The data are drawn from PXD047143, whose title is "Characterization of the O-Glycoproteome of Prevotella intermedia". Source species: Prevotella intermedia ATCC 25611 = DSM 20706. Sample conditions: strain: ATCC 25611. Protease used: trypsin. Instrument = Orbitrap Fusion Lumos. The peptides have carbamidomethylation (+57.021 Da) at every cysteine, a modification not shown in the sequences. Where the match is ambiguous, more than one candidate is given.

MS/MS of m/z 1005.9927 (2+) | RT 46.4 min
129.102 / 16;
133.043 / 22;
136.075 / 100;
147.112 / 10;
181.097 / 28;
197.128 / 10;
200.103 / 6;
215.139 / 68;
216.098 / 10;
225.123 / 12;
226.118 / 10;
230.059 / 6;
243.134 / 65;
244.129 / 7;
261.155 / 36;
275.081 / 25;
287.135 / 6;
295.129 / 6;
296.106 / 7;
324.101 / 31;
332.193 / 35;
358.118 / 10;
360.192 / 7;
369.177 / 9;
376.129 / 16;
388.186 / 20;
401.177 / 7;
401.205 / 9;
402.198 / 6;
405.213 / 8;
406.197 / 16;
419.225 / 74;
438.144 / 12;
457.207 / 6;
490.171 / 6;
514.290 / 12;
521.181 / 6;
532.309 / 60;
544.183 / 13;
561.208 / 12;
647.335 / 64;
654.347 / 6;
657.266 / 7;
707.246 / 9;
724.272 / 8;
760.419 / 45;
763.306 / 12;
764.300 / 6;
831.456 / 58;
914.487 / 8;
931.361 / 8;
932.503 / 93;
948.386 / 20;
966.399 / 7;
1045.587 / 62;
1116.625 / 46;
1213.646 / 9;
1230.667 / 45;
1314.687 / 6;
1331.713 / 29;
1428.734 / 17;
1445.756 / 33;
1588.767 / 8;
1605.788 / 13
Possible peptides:
* ELYCNTNALTALDLSANK: 99%
Formula: C85H139N23O31S
Calculated mass: 2009.9728 Da
Error: -1.0 ppm
Share of listed intensity explained: 87%
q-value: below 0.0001
Stretches of unproven order: E1-L2
Marked peaks: 136.075: Imm-Y, 932.503: y(9), 419.225: y(4), 215.139: a(2), 243.134: b(2), 647.335: y(6), 1045.587: y(10), 532.309: y(5), 831.456: y(8), 1116.625: y(11), 1230.667: y(12), 760.419: y(7), 261.155: y(2), 332.193: y(3), 1445.756: y(14), 324.101: int. YC, 1331.713: y(13), 275.081: int. CN, 133.043: Imm-C(cam), 388.186: b(3)-H2O, 948.386: b(8)-H2O, 1428.734: y(14)-NH3, 376.129: int. CNT, 129.102: y(1)-H2O, 406.197: b(3), 1605.788: y(15), 225.123: b(2)-H2O, 438.144: int. YCN, 763.306: b(6)-H2O, 147.112: y(1), 216.098: int. NT, 358.118: int. CNT-H2O, 401.205: int. TALD, 1213.646: y(12)-NH3, 1588.767: y(15)-NH3, 914.487: y(9)-H2O, 244.129: y(2)-NH3, 296.106: int. YC-CO, 966.399: b(8), 401.177: int. NTNA, 490.171: int. CNTN, 402.198: y(4)-NH3, 287.135: int. TNA, 1314.687: y(13)-NH3